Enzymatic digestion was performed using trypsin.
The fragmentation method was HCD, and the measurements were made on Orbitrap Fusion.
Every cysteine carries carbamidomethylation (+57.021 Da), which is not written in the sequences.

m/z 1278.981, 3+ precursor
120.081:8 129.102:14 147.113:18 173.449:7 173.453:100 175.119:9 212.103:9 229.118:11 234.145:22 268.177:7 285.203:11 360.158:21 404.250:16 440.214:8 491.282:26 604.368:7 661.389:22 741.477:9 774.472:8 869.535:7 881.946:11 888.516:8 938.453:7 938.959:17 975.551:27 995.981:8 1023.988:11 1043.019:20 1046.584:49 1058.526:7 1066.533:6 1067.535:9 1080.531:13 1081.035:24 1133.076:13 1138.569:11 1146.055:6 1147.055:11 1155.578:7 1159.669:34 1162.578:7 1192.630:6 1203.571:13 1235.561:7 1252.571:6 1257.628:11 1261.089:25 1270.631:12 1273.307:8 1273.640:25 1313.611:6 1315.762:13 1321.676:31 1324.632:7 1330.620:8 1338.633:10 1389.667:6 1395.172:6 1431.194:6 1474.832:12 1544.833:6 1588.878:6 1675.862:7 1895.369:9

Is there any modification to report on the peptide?
No, nothing to report.

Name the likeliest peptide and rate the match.
KRPLFVQCYEPNLDDNGLMNDGVIASNLGLSGISK
Estimated probability: 0.99

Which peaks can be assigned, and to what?
1046.584: y11, 1159.669: y12, 1321.676: b10, 975.551: y10, 491.282: y5, 1273.640: precursor-17^3 isotope, 1081.035: b18^2 isotope, 661.389: y7, 234.145: y2, 147.113: y1, 404.250: y4, 129.102: y1-18, 1080.531: b18^2, 1315.762: y14, 1023.988: b17^2, 1257.628: y25^2, 285.203: b2, 229.118: int LD, 1338.633: b23^2, 741.477: b6, 212.103: int PN, 774.472: y8, 1273.307: precursor-17^3, 440.214: int PNLD, 888.516: y9, 120.081: imm F, 869.535: b7, 1675.862: y17, 604.368: y6, 938.453: b15^2, 268.177: b2-17, 1544.833: y16, 1146.055: b19^2, 1395.172: b24^2, 1192.630: b9

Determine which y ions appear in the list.
y1, y2, y4, y5, y6, y7, y8, y9, y10, y11, y12, y14, y16, y17 and y25.

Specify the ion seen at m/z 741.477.
Peak at m/z 741.477, assigned b6: the first 6 residues (KRPLFV), charge 1+.

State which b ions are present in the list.
b2, b6, b7, b9, b10, b15, b17, b18, b19, b23 and b24.

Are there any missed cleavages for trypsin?
1, namely after K1.